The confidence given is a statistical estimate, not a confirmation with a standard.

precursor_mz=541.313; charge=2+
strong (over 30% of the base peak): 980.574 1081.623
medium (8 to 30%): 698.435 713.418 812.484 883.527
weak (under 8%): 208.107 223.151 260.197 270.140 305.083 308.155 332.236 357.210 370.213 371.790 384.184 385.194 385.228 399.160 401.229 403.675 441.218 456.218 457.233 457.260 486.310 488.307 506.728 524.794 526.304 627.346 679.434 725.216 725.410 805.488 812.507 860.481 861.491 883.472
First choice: TPANPLDLLK - 99%
Mods: none
Molecular formula: C49H84N12O15
Calculated mass: 1080.6179 Da
Matched intensity: 62%
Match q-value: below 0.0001
Protein's organism: Caulobacter vibrioides
Neutral mass: 1080.611 Da
Specificity: one end was not made by the enzyme
Order not shown by the fragments: P5-L6, D7-L8, L9-K10
Peaks accounted for: 260.197 y2, 488.307 y4, 698.435 y6, 812.484 y7, 883.527 y8, 980.574 y9, 270.140 b3, 384.184 b4, 1081.623 precursor

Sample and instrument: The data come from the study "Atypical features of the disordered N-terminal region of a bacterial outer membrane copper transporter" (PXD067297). In terms of species, the sample is from Caulobacter vibrioides NA1000. Sample conditions: strain: NA1000; medium: PYE. Proteolysis: trypsin. Measurements were performed with timsTOF Pro as the instrument.